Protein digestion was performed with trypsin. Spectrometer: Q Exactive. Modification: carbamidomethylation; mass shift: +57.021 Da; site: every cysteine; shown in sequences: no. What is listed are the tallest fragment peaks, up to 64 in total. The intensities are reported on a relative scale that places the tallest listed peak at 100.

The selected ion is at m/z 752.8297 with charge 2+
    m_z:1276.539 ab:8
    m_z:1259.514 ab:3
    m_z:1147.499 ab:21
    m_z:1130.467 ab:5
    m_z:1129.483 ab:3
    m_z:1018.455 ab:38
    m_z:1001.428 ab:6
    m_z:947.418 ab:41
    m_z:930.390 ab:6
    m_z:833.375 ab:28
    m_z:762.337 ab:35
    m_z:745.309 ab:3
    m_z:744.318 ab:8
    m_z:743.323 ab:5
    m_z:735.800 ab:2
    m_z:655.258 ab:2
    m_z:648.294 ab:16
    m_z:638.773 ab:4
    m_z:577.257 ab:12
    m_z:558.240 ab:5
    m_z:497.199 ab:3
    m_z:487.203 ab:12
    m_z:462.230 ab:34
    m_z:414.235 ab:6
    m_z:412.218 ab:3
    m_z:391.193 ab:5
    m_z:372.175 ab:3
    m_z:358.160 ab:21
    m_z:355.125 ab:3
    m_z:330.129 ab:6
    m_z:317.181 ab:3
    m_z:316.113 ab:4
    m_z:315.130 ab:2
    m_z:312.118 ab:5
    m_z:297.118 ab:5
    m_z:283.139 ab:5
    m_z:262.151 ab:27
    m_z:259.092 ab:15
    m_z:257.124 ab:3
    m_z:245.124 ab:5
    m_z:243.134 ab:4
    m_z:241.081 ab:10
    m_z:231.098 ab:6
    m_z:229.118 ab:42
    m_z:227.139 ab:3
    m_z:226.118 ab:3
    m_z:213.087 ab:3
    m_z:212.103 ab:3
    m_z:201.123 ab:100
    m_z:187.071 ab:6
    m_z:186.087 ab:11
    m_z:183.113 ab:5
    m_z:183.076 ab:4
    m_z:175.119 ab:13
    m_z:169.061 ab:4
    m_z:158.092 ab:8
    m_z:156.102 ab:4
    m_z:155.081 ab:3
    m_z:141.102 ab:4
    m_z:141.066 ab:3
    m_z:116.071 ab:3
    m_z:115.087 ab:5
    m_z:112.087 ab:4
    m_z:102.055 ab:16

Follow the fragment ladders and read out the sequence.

In neutral form, the 2+ precursor at m/z 752.8297 has a mass of 1503.645 Da.

y ions: C-terminus first, starting mass water plus a proton (19.018):
y1 175.119: +156.101 = R
y2 262.151: +87.032 = S
y3 391.193: +129.042 = E
y4 462.230: +71.037 = A
y5 577.257: +115.027 = D
y6 648.294: +71.037 = A
y7 762.337: +114.043 = N
y8 833.375: +71.038 = A
y9 947.418: +114.043 = N
y10 1018.455: +71.037 = A
y11 1147.499: +129.044 = E
y12 1276.539: +129.040 = E
From the final y ion to the whole peptide (MH+): 228.11 = a gap that may be D + L/I, or E + V, or M + P (this step gives no order)

From a start of one proton (1.007), the b ions read from the N-terminal end:
b2 229.118: +228.111 = a gap that may be D + L/I, or E + V, or M + P (this step gives no order)
b3 358.160: +129.042 = E
b4 487.203: +129.043 = E
b5 558.240: +71.037 = A
b7 743.323: +185.083 = a gap that may be A + N, or G + Q (this step gives no order)

So far the sequence reads [228.111]EEANANADAESR, with masses in place of the unread parts.

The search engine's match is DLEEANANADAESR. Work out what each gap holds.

228.111 Da is DL, whose residues add up to 228.111.
Total: 1503.644 Da calculated, 1503.645 Da from the precursor.

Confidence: confident, 99%
What each peak is: imm. E at 102.055, imm. R-NH3 at 112.087, y1-NH3 at 158.092, y1 at 175.119, internal AN at 186.087, internal AD at 187.071, a2 at 201.123, b2 at 229.118, internal EE-CO at 231.098, internal EE-H2O at 241.081, internal LE at 243.134, y2-NH3 at 245.124, internal ANA at 257.124, internal EE at 259.092, y2 at 262.151, internal EAN-H2O at 297.118, internal EEA-H2O at 312.118, internal EAN at 315.130, internal DAE at 316.113, internal EEA at 330.129, b3 at 358.160, internal LEE at 372.175, y3 at 391.193, y4 at 462.230, b4 at 487.203, b5 at 558.240, y5 at 577.257, y12++ at 638.773, y6 at 648.294, b6-NH3 at 655.258, b7 at 743.323, prec-NH3++ at 744.318, y7-NH3 at 745.309, y7 at 762.337, y8 at 833.375, y9-NH3 at 930.390, y9 at 947.418, y10-NH3 at 1001.428, y10 at 1018.455, y11-H2O at 1129.483, y11-NH3 at 1130.467, y11 at 1147.499, y12-NH3 at 1259.514, y12 at 1276.539